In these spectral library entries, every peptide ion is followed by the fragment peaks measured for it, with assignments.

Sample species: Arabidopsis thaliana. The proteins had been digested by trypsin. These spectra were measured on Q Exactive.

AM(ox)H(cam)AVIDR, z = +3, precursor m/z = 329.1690
138.055 [9.6]
139.075 [2.9]
143.119 [3.3]
158.058 [3.7]
158.093 [13.6] [y1-NH3]
167.094 [27.4]
175.086 [5.0]
175.120 [100.0] [y1]
188.109 [3.1]
202.108 [3.5]
207.085 [24.6] [b3^2+]
217.136 [3.3]
234.109 [5.8]
245.129 [3.1]
246.141 [33.9]
259.659 [3.6]
266.126 [20.1] [int. H(cam)A]
273.120 [17.8] [y2-NH3]
274.188 [3.5]
278.129 [23.8]
278.642 [4.3]
290.147 [41.2] [y2]
319.183 [5.1]
331.152 [2.9]
333.189 [3.4]
342.125 [10.4] [int. M(ox)H(cam)]
347.185 [3.5]
349.164 [17.6] [b3-CH4SO]
365.193 [4.6] [int. H(cam)AV]
384.213 [25.8] [y6^2+]
389.208 [12.5]
395.153 [3.9] [b3-H2O]
403.232 [76.7] [y3]
412.221 [3.4]
413.161 [20.9] [b3]
417.217 [5.4]
420.200 [8.9] [b4-CH4SO]
421.261 [3.1]
425.730 [17.1] [y7-CH4SO^2+]
431.236 [10.4]
445.255 [3.5]
456.201 [4.0] [a4]
457.729 [11.7] [y7^2+]
470.247 [4.9]
484.200 [16.1] [b4]
502.300 [21.4] [y4]
518.310 [40.7]
573.337 [47.8] [y5]
630.279 [9.7]
767.415 [3.5] [y6]
Estimated probability: 90%

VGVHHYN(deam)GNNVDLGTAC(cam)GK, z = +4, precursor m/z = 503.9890
120.082 [7.4]
129.103 [20.8] [a2]
130.087 [6.2] [y1-NH3]
133.044 [9.1] [imm(C(cam))]
136.076 [9.8] [imm(Y)]
147.114 [12.6] [y1]
155.082 [4.6]
157.098 [5.5] [b2]
175.120 [5.4]
186.125 [6.3] [y2-H2O]
201.124 [16.9]
204.136 [18.7] [y2]
212.104 [7.7]
275.127 [6.0] [int. HH]
288.135 [6.1] [y6-H2O^2+]
299.063 [8.3]
330.677 [5.1]
364.166 [42.2] [y3]
377.508 [10.7]
393.228 [7.2] [b4]
401.144 [5.9] [int. N(deam)GNN]
404.693 [7.9] [b7^2+]
416.226 [6.1]
433.204 [6.2] [b8^2+]
435.204 [30.7] [y4]
440.215 [5.1]
467.715 [5.3]
475.199 [4.6]
476.226 [6.4]
490.226 [47.4] [b9^2+]
497.713 [9.9]
502.292 [6.8] [a5]
516.225 [11.0]
522.250 [4.6]
524.737 [27.8]
530.291 [14.4] [b5]
533.250 [17.9]
536.253 [21.7] [y5]
538.245 [7.4] [b10-H2O^2+]
538.735 [24.9] [b10-NH3^2+]
547.247 [100.0] [b10^2+]
565.756 [5.0]
574.267 [5.9]
575.264 [29.2] [y6-H2O]
593.274 [73.2] [y6]
596.780 [7.2] [b11^2+]
602.353 [5.1]
604.332 [5.5]
645.781 [10.0] [b12-NH3^2+]
654.295 [17.8] [b12^2+]
688.350 [10.7] [y7-H2O]
693.351 [18.4] [b6]
695.342 [4.7]
701.263 [4.9]
706.360 [24.4] [y7]
711.356 [4.9]
785.369 [6.9]
803.376 [17.4] [y8-H2O]
808.377 [10.6] [b7]
821.389 [33.8] [y8]
838.320 [6.1]
865.397 [6.5] [b8]
979.442 [18.2] [b9]
1093.486 [8.2] [b10]
Estimated probability: 98%

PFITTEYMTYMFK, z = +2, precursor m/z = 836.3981
120.082 [21.1] [imm(F)]
129.103 [9.3] [y1-H2O]
130.087 [3.4] [y1-NH3]
136.076 [9.1] [imm(Y)]
147.114 [9.1] [y1]
183.150 [1.8]
215.140 [2.9] [int. IT]
217.135 [83.2] [a2]
233.166 [3.1]
244.167 [2.7]
245.130 [100.0] [b2]
293.115 [1.9] [int. EY]
294.184 [15.4] [y2]
358.215 [12.2] [b3]
362.207 [1.6] [int. FIT]
378.148 [5.7] [int. YMT-H2O]
396.161 [2.6] [int. YMT]
425.222 [12.1] [y3]
441.248 [5.8] [b4-H2O]
459.263 [5.2] [b4]
479.187 [2.0]
495.211 [2.2] [int. TTEY]
507.188 [2.5]
533.223 [1.8]
541.223 [1.7]
588.286 [12.8] [y4]
608.237 [2.2]
626.250 [3.0]
671.344 [1.7] [b6-H2O]
689.338 [12.7] [b6]
709.286 [3.0]
771.309 [1.7]
820.376 [8.5] [y6]
872.356 [1.9]
983.451 [15.6] [b8]
984.442 [6.3]
985.436 [6.5]
1003.428 [1.9]
1066.482 [2.1] [b9-H2O]
1112.479 [8.1] [y8]
1213.538 [13.8] [y9]
1314.578 [27.1] [y10]
1316.572 [6.6]
1427.674 [15.8] [y11]
1429.668 [2.9]
1574.719 [5.2] [y12]
Estimated probability: 99%